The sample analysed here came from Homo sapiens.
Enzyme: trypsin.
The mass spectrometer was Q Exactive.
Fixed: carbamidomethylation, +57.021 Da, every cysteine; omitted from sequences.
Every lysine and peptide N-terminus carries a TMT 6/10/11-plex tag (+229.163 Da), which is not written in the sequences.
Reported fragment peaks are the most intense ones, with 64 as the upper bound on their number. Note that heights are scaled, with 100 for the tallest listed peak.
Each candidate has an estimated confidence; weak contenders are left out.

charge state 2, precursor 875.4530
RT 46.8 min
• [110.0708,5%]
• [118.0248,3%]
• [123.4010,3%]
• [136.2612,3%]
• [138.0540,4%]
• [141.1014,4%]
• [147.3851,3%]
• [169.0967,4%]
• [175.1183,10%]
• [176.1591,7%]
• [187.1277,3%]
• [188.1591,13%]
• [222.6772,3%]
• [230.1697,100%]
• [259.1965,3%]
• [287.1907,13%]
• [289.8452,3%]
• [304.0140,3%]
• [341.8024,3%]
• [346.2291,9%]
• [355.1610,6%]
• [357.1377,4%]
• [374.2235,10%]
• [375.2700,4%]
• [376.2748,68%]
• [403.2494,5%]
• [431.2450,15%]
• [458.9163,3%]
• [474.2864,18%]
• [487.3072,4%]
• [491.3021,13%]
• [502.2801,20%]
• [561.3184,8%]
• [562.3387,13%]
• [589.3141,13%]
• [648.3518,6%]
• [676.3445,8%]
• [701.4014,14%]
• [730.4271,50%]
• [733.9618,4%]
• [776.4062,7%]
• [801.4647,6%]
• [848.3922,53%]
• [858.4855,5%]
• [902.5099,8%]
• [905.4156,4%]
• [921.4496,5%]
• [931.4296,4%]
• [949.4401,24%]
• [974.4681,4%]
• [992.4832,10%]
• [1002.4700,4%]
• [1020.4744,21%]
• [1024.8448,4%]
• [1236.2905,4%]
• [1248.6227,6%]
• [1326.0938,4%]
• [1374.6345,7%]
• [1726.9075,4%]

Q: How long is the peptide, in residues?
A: 15 amino acid residues.

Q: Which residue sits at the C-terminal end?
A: Lysine [K].

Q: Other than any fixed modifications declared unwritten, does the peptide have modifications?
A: No.

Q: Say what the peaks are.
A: 141.10 -> internal AP-CO; 169.10 -> internal AP; 230.17 -> intact tag; 259.20 -> a(1); 287.19 -> b(1); 346.23 -> a(2); 355.16 -> internal PAAD; 374.22 -> b(2); 376.27 -> y(1); 403.25 -> a(3); 431.25 -> b(3); 474.29 -> a(4); 491.30 -> y(2); 502.28 -> b(4); 561.32 -> a(5); 562.34 -> y(3); 589.31 -> b(5); 648.35 -> a(6); 676.34 -> b(6); 730.43 -> y(5); 801.46 -> y(6); 848.39 -> b(8); 902.51 -> y(7); 921.45 -> a(9); 931.43 -> b(9)-H2O; 949.44 -> b(9); 992.48 -> a(10); 1002.47 -> b(10)-H2O; 1020.47 -> b(10); 1248.62 -> y(11); 1374.63 -> b(14)

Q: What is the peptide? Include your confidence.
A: GSGASSGDTAPAADK (99%)

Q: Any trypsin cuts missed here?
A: There are none.

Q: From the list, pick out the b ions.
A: b1, b2, b3, b4, b5, b6, b8, b9, b10 and b14.

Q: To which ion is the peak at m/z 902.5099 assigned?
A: The peak at m/z 902.5099 comes from y(7), that is, the last 7 residues (TAPAADK), charge 1+.